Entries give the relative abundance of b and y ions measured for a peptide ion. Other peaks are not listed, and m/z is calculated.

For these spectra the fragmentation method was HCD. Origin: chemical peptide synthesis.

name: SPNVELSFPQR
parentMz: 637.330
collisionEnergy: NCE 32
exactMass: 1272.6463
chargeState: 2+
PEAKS
175.119 | 0.07 [y1+]
185.092 | 0.19 [b2+]
299.135 | 0.21 [b3+]
303.178 | 0.02 [y2+]
398.203 | 0.20 [b4+]
400.230 | 0.27 [y3+]
527.246 | 0.12 [b5+]
547.299 | 0.19 [y4+]
593.814 | 0.11 [y10++]
634.331 | 0.51 [y5+]
640.330 | 0.03 [b6+]
747.415 | 0.54 [y6+]
876.457 | 1.00 [y7+]
975.526 | 0.33 [y8+]
1089.569 | 0.28 [y9+]
//

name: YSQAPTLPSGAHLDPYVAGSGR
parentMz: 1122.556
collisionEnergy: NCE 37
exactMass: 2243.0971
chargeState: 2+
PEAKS
175.119 | 0.04 [y1+]
251.103 | 0.01 [b2+]
376.194 | 0.04 [y4+]
379.161 | 0.06 [b3+]
447.231 | 0.10 [y5+]
450.198 | 0.10 [b4+]
546.299 | 0.03 [y6+]
650.326 | 0.01 [y13++]
709.363 | 0.01 [y7+]
742.368 | 0.06 [y15++]
761.383 | 0.02 [b7+]
806.416 | 1.00 [y8+]
921.442 | 0.07 [y9+]
1034.526 | 0.04 [y10+]
1171.585 | 0.04 [y11+]
1242.623 | 0.02 [y12+]
1299.644 | 0.01 [y13+]
1386.676 | 0.02 [y14+]
1483.729 | 0.18 [y15+]
1794.913 | 0.02 [y18+]
//

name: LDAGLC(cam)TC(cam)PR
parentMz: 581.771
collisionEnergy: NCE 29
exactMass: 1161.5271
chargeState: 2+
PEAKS
175.119 | 0.03 [y1+]
229.118 | 0.45 [b2+]
272.172 | 0.14 [y2+]
300.155 | 0.09 [b3+]
347.144 | 0.09 [y5++]
357.177 | 0.19 [b4+]
403.686 | 0.07 [y6++]
432.202 | 0.16 [y3+]
467.715 | 0.12 [y8++]
470.261 | 0.05 [b5+]
525.229 | 0.02 [y9++]
533.250 | 0.37 [y4+]
693.281 | 1.00 [y5+]
806.365 | 0.22 [y6+]
863.386 | 0.52 [y7+]
934.423 | 0.45 [y8+]
1049.450 | 0.28 [y9+]
//

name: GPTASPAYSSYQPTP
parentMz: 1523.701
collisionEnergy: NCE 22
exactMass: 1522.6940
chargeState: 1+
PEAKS
314.171 | 0.02 [y3+]
442.230 | 0.04 [y4+]
582.288 | 0.01 [b7+]
745.352 | 0.13 [b8+]
779.357 | 0.04 [y7+]
832.384 | 0.10 [b9+]
919.416 | 0.08 [b10+]
942.420 | 0.04 [y8+]
1082.479 | 0.23 [b11+]
1110.510 | 0.24 [y10+]
1197.542 | 0.06 [y11+]
1210.537 | 1.00 [b12+]
1268.579 | 0.02 [y12+]
1307.590 | 0.04 [b13+]
1369.627 | 0.01 [y13+]
1408.638 | 0.39 [b14+]
//

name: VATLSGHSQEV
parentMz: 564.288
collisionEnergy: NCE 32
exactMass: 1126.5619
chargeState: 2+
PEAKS
118.086 | 0.21 [y1+]
171.113 | 0.99 [b2+]
247.129 | 0.08 [y2+]
272.160 | 0.46 [b3+]
375.187 | 0.03 [y3+]
462.219 | 0.07 [y4+]
505.749 | 0.19 [b10++]
599.278 | 0.20 [y5+]
656.300 | 0.21 [y6+]
666.357 | 0.05 [b7+]
743.332 | 1.00 [y7+]
753.389 | 0.05 [b8+]
856.416 | 0.34 [y8+]
881.448 | 0.11 [b9+]
957.464 | 0.74 [y9+]
1010.490 | 0.26 [b10+]
1028.501 | 0.33 [y10+]
//

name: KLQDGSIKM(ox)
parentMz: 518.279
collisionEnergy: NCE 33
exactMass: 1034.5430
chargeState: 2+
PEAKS
166.053 | 1.00 [y1+]
242.186 | 0.27 [b2+]
294.148 | 0.79 [y2+]
370.245 | 0.18 [b3+]
407.232 | 0.12 [y3+]
454.231 | 0.09 [y8++]
485.272 | 0.39 [b4+]
542.293 | 0.03 [b5+]
629.325 | 0.39 [b6+]
666.313 | 0.27 [y6+]
742.409 | 0.70 [b7+]
794.371 | 0.30 [y7+]
870.504 | 0.33 [b8+]
907.455 | 0.30 [y8+]
//

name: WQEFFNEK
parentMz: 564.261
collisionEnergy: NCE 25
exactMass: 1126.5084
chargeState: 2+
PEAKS
147.113 | 0.03 [y1+]
276.155 | 0.03 [y2+]
315.145 | 0.32 [b2+]
390.198 | 0.07 [y3+]
444.188 | 0.08 [b3+]
471.222 | 0.03 [y7++]
537.267 | 0.13 [y4+]
591.256 | 0.01 [b4+]
684.335 | 0.25 [y5+]
813.378 | 1.00 [y6+]
941.436 | 0.25 [y7+]
//

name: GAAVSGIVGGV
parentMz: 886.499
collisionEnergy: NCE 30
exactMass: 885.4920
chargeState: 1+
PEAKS
118.086 | 0.03 [y1+]
175.108 | 0.06 [y2+]
200.103 | 0.28 [b3+]
232.129 | 0.10 [y3+]
299.171 | 0.33 [b4+]
331.198 | 0.35 [y4+]
386.203 | 0.19 [b5+]
443.225 | 0.58 [b6+]
444.282 | 0.07 [y5+]
501.303 | 0.07 [y6+]
556.309 | 1.00 [b7+]
588.335 | 0.11 [y7+]
655.377 | 0.26 [b8+]
687.404 | 0.03 [y8+]
712.399 | 0.08 [b9+]
769.420 | 0.03 [b10+]
//

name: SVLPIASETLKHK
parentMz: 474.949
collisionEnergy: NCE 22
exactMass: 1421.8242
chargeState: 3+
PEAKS
147.113 | 0.01 [y1+]
187.108 | 0.29 [b2+]
284.172 | 0.02 [y2+]
300.192 | 0.10 [b3+]
457.259 | 0.01 [y8++]
513.801 | 0.03 [y9++]
562.327 | 1.00 [y10++]
618.869 | 0.79 [y11++]
668.398 | 0.01 [b7+]
842.473 | 0.01 [y7+]
913.510 | 0.03 [y8+]
//